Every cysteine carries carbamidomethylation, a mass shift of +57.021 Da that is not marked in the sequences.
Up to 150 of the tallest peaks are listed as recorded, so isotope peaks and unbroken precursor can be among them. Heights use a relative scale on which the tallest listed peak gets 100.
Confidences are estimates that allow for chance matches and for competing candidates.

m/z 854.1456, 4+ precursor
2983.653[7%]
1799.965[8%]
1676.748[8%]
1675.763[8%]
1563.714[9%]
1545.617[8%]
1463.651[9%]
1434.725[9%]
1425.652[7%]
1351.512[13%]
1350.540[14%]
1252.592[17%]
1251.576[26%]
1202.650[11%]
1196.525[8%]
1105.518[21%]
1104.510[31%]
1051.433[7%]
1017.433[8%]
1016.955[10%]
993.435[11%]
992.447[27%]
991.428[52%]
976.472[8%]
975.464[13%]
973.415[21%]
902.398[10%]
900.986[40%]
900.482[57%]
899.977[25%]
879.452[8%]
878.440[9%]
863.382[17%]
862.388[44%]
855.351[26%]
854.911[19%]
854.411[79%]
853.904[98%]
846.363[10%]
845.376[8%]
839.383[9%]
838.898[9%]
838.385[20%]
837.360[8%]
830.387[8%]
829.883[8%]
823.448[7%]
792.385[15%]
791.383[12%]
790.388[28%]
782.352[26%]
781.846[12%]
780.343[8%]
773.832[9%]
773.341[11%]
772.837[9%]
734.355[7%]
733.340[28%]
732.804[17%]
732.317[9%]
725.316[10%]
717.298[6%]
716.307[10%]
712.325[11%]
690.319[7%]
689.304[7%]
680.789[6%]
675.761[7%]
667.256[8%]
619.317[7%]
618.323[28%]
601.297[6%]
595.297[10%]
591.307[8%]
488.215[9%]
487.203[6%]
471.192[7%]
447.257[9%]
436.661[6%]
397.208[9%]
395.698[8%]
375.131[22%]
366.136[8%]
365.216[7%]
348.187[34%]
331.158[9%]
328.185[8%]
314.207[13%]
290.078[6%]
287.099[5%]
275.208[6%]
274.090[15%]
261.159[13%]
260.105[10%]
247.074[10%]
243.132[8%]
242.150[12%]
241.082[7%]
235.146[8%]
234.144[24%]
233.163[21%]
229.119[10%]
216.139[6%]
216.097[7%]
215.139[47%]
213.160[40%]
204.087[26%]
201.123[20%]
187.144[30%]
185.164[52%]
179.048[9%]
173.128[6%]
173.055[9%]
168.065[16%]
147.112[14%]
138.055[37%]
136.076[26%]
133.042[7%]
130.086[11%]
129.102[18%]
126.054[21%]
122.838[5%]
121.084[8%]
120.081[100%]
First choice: IVTNYFSAHDNDANLQMDIFLEEDGNVNSK - 99%
Mods: none
Molecular formula: C147H221N39O53S
Calculated mass: 3412.5518 Da
Mass error: +0.4 ppm
Bond coverage: 16 of 29
Neutral mass: 3412.553 Da
Ion assignments: 147.112: y1, 234.144: y2, 348.187: y3, 447.257: y4, 618.323: y6, 733.340: y7, 862.388: y8, 991.428: y9, 1104.510: y10, 1251.576: y11, 213.160: b2, 314.207: b3, 591.307: b5, 689.304: b12²⁺, 781.846: b14²⁺, 1675.763: b15, 838.385: b15²⁺, 129.102: y1-H2O, 130.086: y1-NH3, 331.158: y3-NH3, 601.297: y6-NH3, 973.415: y9-H2O, 878.440: b8-H2O, 680.789: b12-NH3²⁺, 772.837: b14-H2O²⁺, 773.341: b14-NH3²⁺, 829.883: b15-NH3²⁺, 185.164: a2, 173.055: int(DG), 173.128: int(VT-CO), 201.123: int(VT), 215.139: int(LE-CO), 216.097: int(TN), 229.119: int(DI), 233.163: int(IF-CO), 242.150: int(LQ), 243.132: int(LE), 247.074: int(MD), 260.105: int(QM), 261.159: int(IF), 287.099: int(DGN), 375.131: int(QMD), 487.203: int(LEED), 488.215: int(LQMD), 120.081: immonium F, 136.076: immonium Y, 121.084: immonium F M+1, 235.146: y2 M+1, 830.387: b15-NH3²⁺ M+1, 1105.518: y10 M+1

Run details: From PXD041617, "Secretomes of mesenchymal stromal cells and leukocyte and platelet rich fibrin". Sample source (organism): Homo sapiens. Digestion enzyme: trypsin. Acquisition details: instrument LTQ Orbitrap Elite, fragmentation HCD.